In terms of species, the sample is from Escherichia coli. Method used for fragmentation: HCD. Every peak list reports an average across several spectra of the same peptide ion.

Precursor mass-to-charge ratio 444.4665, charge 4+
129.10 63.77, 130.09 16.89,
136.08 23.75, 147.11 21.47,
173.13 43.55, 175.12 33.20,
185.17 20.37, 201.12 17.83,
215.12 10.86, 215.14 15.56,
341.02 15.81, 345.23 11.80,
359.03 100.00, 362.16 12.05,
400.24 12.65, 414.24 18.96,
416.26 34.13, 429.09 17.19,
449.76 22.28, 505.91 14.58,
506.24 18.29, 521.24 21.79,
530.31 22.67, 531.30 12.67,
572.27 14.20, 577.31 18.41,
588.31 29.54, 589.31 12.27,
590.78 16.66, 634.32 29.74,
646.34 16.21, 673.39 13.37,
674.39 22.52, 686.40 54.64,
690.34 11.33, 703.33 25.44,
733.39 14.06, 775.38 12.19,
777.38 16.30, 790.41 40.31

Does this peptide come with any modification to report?
No, none.

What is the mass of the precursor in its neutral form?
By the relation M = (m/z − 1.00728) × 4, M is 1773.837 Da.

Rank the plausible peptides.
KMPTHWGPHDGDAGIR
Match confidence: firm

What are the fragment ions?
416.26 (y4); 175.12 (y1); 588.31 (y6); 703.33 (y7); 506.24 (y14^3+ iso1); 590.78 (y11^2+); 505.91 (y14^3+); 589.31 (y6 iso1); 345.23 (y3)

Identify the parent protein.
L-rhamnonate dehydratase (rhmD, P77215), residues 185 to 200.

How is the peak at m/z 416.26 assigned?
The ion y4 accounts for m/z 416.26: the last 4 residues (AGIR), charge 1+.